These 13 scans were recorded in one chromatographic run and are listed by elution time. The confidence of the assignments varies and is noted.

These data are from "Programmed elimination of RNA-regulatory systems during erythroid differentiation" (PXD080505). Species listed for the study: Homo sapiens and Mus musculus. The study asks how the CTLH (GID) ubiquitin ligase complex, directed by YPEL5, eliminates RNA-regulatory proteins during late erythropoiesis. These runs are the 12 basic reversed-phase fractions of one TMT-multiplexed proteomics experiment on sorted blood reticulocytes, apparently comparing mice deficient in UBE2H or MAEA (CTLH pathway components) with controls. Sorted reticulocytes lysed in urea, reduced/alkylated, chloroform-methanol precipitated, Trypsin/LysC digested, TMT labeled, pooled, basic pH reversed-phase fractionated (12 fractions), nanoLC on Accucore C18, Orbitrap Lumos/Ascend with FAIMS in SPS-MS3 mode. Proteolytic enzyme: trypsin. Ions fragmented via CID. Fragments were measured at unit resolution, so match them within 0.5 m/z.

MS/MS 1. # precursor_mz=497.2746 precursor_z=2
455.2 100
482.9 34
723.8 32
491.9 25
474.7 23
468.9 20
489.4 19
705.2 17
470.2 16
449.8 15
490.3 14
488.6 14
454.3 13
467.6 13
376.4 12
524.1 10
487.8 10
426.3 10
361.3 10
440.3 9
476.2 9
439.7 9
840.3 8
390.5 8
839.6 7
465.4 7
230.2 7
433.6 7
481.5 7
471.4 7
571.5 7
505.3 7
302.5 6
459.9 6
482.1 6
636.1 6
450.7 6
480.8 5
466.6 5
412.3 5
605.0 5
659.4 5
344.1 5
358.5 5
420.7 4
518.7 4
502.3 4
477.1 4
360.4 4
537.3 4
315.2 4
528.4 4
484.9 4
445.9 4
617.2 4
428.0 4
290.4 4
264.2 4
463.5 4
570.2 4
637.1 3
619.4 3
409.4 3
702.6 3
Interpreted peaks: none
Assignment: unassigned

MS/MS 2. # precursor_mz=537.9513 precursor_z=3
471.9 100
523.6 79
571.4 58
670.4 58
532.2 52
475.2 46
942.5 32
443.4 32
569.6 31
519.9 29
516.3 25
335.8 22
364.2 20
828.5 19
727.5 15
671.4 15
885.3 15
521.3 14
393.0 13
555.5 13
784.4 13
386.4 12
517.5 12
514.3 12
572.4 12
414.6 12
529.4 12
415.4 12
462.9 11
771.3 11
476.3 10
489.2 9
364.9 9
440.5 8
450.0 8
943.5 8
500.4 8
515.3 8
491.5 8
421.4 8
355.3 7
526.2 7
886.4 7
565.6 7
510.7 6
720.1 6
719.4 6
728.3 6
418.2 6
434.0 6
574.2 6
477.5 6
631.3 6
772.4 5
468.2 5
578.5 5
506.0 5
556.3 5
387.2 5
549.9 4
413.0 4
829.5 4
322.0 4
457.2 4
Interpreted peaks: none
Assignment: unassigned

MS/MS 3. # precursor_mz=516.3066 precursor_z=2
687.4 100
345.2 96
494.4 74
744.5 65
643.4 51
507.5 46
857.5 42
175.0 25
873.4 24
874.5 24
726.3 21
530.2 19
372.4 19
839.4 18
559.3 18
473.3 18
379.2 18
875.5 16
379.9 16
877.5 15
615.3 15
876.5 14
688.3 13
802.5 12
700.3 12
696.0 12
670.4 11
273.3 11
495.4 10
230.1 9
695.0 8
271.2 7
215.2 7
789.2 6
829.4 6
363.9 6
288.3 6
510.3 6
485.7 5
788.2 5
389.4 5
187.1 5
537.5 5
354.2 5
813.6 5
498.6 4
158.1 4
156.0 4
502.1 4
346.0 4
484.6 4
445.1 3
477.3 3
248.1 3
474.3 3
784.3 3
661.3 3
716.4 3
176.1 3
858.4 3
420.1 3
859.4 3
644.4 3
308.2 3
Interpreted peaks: 175.0 (y1), 288.3 (y2), 389.4 (y3), 559.3 (y5), 687.4 (y6), 345.2 (b1), 473.3 (b2), 530.2 (b3), 643.4 (b4), 744.5 (b5), 857.5 (b6), 158.1 (y1-NH3), 670.4 (y6-NH3), 726.3 (b5-H2O), 839.4 (b6-H2O), 716.4 (a5), 507.5 (precursor-H2O^2+), 474.3 (b2 isotope), 644.4 (b4 isotope), 688.3 (y6 isotope), 858.4 (b6 isotope)
Assignment: (tmt)-DQGITLR
Estimated confidence: good

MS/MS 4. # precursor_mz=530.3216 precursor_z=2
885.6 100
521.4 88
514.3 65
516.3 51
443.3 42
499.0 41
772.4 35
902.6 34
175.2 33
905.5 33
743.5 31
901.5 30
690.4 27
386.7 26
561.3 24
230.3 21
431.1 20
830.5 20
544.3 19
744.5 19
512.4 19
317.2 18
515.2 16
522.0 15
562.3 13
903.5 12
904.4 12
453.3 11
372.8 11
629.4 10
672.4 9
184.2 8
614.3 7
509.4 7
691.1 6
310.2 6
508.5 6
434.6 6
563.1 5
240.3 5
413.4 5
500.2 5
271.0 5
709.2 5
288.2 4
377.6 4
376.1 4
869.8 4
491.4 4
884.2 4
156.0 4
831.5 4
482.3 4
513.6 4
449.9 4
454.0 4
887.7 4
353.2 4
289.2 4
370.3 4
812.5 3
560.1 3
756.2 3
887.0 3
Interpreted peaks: 175.2 (y1), 288.2 (y2), 516.3 (y4), 629.4 (y5), 743.5 (y6), 317.2 (b1), 431.1 (b2), 544.3 (b3), 772.4 (b5), 885.6 (b6), 370.3 (y3-NH3), 521.4 (precursor-H2O^2+), 744.5 (y6 isotope)
Assignment: (tmt)-SNIEVLR
Estimated confidence: tentative

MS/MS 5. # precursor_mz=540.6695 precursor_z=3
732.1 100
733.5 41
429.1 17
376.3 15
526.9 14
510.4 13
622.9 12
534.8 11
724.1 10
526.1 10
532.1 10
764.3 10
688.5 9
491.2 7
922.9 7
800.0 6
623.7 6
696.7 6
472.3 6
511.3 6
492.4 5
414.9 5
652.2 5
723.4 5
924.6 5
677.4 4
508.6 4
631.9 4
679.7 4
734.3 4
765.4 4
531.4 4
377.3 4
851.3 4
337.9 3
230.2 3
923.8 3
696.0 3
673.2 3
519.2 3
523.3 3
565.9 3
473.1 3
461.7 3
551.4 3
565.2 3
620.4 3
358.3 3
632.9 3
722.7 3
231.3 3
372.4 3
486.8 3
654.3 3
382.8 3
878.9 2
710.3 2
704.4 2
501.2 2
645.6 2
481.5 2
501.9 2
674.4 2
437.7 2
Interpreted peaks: none
Assignment: none found

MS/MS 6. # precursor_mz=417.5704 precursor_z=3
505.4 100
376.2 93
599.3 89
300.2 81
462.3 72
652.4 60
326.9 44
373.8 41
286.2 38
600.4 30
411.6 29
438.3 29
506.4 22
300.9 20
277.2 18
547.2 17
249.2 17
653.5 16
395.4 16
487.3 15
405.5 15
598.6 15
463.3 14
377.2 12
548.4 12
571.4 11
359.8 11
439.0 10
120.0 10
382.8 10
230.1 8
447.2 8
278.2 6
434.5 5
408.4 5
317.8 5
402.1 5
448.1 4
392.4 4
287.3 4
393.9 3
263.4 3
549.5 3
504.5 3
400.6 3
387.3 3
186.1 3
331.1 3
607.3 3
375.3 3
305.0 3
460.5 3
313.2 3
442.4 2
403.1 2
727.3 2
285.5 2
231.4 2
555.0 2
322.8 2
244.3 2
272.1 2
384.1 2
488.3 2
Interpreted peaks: none
Assignment: not identified

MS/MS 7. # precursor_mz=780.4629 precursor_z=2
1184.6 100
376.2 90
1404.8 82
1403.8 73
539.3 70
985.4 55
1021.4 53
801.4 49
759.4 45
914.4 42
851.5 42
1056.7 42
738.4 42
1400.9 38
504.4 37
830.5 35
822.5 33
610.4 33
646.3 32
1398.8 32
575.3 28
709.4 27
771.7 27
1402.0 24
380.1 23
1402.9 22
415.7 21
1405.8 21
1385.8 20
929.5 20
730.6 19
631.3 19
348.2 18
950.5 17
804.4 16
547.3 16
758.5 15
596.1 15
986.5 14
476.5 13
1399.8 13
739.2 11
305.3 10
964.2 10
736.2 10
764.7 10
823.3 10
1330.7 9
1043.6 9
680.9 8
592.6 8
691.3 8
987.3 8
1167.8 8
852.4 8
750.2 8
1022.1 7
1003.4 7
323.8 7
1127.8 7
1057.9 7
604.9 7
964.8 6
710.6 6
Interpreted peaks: none
Assignment: unidentified

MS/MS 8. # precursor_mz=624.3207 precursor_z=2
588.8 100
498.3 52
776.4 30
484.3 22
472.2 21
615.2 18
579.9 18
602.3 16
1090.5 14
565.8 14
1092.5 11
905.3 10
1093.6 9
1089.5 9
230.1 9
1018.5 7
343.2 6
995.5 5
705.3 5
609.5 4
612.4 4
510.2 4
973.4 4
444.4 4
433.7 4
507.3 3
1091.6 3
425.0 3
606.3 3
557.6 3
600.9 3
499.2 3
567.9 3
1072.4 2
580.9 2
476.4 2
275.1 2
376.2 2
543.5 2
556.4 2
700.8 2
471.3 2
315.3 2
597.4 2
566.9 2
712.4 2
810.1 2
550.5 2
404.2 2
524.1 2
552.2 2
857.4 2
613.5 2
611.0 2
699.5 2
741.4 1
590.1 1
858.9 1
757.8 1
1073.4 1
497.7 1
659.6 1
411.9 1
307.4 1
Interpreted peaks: none
Assignment: unknown

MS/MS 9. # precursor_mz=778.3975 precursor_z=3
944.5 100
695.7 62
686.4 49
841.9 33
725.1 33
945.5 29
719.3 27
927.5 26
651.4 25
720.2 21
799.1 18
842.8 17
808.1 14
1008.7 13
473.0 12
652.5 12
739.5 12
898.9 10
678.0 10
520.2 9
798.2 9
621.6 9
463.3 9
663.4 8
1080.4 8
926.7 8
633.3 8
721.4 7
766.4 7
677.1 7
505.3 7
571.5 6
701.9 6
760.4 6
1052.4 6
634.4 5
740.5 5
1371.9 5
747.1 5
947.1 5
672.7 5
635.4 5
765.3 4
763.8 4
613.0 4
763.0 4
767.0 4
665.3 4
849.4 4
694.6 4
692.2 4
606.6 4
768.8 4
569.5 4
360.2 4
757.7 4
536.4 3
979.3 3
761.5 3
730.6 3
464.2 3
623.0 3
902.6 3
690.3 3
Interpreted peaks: none
Assignment: no reliable match

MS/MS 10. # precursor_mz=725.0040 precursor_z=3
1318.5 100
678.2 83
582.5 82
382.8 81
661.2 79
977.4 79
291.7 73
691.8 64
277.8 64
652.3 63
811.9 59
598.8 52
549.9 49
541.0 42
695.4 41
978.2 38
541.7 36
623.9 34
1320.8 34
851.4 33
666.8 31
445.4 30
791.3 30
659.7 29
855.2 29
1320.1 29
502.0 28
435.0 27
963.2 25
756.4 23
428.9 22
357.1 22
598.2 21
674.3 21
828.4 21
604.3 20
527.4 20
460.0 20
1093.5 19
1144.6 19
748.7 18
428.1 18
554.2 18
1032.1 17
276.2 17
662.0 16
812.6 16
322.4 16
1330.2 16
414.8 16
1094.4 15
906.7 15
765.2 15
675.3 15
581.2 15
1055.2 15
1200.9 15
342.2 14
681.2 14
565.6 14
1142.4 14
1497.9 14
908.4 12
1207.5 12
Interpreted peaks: 435.0 (y3), 678.2 (y5), 791.3 (y6), 977.4 (y7), 1318.5 (y10), 659.7 (y10^2+), 908.4 (y14^2+), 445.4 (b2), 291.7 (b3^2+), 695.4 (b4), 855.2 (b5), 541.0 (b7^2+), 598.8 (b8^2+), 691.8 (b9^2+), 748.7 (b10^2+), 812.6 (b11^2+), 554.2 (a3), 428.1 (b5^2+ or b2-NH3), 978.2 (y7 isotope)
Assignment: (tmt)-QSHLC(cam)PEDWLQDMER
Estimated confidence: firm

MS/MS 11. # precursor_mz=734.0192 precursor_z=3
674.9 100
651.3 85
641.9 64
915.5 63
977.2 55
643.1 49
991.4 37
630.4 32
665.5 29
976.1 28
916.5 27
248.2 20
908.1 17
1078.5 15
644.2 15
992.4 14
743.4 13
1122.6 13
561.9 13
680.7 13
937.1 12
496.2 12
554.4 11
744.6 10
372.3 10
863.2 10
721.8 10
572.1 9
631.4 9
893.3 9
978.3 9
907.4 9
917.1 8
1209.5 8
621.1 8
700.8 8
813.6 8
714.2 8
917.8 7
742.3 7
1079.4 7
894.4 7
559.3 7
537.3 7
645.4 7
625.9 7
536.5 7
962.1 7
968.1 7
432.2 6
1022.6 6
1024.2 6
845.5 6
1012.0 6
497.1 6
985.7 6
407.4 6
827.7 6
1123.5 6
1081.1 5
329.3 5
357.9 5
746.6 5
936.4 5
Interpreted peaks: none
Assignment: no confident match

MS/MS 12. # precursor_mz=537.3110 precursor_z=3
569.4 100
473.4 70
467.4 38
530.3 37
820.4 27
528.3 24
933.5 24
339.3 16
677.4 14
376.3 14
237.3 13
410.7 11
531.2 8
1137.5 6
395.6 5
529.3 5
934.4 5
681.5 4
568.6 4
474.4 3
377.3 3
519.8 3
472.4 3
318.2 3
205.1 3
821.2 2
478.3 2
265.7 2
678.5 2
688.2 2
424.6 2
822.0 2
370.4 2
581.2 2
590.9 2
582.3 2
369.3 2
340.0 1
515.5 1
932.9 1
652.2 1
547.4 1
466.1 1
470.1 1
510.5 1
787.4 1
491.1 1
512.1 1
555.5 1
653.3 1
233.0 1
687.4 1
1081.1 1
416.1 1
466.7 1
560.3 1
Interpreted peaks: none
Assignment: unknown

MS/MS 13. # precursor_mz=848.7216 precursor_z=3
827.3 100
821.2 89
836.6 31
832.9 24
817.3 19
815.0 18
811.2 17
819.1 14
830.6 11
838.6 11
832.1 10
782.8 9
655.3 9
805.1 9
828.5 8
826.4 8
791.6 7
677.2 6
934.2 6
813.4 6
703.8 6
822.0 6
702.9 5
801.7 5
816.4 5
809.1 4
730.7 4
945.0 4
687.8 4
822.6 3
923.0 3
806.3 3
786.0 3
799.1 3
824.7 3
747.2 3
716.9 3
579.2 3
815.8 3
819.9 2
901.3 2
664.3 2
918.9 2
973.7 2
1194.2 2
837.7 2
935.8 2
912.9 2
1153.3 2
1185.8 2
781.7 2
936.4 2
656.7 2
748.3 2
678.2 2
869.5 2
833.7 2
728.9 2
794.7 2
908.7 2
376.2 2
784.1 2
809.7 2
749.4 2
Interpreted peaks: none
Assignment: unknown